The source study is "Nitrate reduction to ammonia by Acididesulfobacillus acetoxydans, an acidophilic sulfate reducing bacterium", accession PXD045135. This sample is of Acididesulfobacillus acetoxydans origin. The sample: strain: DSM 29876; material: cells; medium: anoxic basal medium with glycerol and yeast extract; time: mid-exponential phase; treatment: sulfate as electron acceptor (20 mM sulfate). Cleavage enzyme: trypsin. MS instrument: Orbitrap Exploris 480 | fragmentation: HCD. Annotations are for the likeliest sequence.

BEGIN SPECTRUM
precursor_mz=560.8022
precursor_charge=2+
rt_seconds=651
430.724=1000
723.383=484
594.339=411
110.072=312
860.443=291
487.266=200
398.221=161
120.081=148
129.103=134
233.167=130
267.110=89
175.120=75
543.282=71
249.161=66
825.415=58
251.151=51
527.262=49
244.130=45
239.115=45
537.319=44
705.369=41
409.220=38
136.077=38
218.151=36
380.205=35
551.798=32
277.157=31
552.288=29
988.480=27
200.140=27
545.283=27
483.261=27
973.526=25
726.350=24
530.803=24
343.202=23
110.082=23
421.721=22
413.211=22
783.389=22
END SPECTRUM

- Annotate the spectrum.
  y1 = 175.120 | y3 = 409.220 | y4 = 537.319 | y5 = 594.339 | y6 = 723.383 | y7 = 860.443 | y7^2 = 430.724 | y8 = 973.526 | y8^2 = 487.266 | b3 = 398.221 | b4 = 527.262 | y6-H2O = 705.369 | a2 = 233.167 | parent-H2O^2 = 551.798 | parent-NH3^2 = 552.288 | HE-CO internal = 239.115 | LH internal = 251.151 | HE internal = 267.110 | imm H = 110.072 | imm F = 120.081

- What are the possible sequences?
  1. FLHEGKFSR (prob. 99%)

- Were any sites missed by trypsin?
  Missed sites: 1, after K6.

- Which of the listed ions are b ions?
  b3 and b4.

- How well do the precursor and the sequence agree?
  The error is +6.5 ppm relative to the theoretical m/z of 560.7985.